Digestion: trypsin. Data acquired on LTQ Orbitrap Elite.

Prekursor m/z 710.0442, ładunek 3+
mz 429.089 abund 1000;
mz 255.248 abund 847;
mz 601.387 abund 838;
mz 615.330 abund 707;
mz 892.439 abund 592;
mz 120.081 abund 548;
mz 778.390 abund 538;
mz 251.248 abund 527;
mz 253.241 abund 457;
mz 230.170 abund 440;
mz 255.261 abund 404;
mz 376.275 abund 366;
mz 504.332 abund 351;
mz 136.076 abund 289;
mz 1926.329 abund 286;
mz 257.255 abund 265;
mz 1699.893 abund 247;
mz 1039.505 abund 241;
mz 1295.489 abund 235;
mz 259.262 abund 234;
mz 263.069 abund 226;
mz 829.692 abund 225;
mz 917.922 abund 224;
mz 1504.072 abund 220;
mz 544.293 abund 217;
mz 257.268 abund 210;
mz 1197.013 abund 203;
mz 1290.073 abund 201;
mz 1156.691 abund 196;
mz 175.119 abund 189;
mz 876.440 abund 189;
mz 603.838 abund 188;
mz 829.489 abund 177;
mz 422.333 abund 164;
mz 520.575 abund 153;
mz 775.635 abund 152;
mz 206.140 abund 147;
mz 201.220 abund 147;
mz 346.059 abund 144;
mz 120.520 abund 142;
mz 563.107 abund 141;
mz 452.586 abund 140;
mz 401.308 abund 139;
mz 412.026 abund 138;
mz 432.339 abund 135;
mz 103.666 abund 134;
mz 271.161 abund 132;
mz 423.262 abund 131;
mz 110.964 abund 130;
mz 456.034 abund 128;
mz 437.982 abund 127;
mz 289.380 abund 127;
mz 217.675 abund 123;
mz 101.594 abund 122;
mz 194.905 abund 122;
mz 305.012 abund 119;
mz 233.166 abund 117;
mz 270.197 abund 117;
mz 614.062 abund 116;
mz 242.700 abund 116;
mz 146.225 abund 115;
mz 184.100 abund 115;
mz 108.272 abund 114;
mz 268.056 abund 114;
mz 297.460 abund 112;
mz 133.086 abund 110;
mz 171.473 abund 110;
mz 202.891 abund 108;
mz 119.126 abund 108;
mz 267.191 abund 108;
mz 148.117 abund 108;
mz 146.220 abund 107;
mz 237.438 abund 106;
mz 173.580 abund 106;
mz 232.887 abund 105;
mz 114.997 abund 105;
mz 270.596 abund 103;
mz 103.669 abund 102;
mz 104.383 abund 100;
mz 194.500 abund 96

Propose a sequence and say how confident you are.
* (+229.16)-EANAYNFIM(+15.99)DLPQK(+229.16) (prob. 99%)

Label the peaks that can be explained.
y(1) (376.275) | y(2) (504.332) | y(3) (601.387) | b(3) (544.293) | b(4) (615.330) | b(5) (778.390) | b(6) (892.439) | b(7) (1039.505) | Imm-F (120.081) | Imm-Y (136.076) | cleaved tag (230.170)

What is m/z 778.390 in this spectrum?
Assignment for m/z 778.390: b(5), i.e. the first 5 residues (EANAY), charge 1+.

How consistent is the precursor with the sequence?
m/z (calc) = 710.0432; error = +1.5 ppm.

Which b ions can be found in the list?
b3, b4, b5, b6 and b7.

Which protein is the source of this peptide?
ATP-binding cassette, sub-family B (MDR/TAP), member 11b (A0A3Q2CPV8), residues 550 to 563 (other genes whose proteins hold it: 6).